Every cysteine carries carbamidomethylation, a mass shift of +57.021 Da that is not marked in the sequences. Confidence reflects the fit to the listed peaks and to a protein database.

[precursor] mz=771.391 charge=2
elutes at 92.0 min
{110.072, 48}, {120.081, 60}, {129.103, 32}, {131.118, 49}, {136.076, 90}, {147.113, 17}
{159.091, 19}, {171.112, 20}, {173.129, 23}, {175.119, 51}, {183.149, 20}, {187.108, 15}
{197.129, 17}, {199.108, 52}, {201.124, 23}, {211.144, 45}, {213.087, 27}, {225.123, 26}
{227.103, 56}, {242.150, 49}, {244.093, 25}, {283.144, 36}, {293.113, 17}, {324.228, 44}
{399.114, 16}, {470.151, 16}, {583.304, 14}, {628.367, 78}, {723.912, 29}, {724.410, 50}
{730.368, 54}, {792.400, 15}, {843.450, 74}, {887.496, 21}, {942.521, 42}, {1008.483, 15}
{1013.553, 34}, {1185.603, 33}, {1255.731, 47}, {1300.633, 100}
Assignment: IQDGDAVIFFNFR [uncertain] / IQDGDAVLFFNFR [uncertain]
Measured neutral mass: 1540.767 Da
Assignments, assuming the first: imm(F) at 120.081 | y1 at 175.119 | b2-NH3 at 225.123 | b2 at 242.150 | internal GDA at 244.093 | y4 at 583.304 | y5 at 730.368 | y6 at 843.450 | y7 at 942.521 | y8 at 1013.553 | y10 at 1185.603 | y11 at 1300.633

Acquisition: The sample is from Myxococcus xanthus DK 1622. Experimental condition: strain: DK1622 derivative. Proteolytic enzyme: trypsin. Mass spectrometer used: Q Exactive.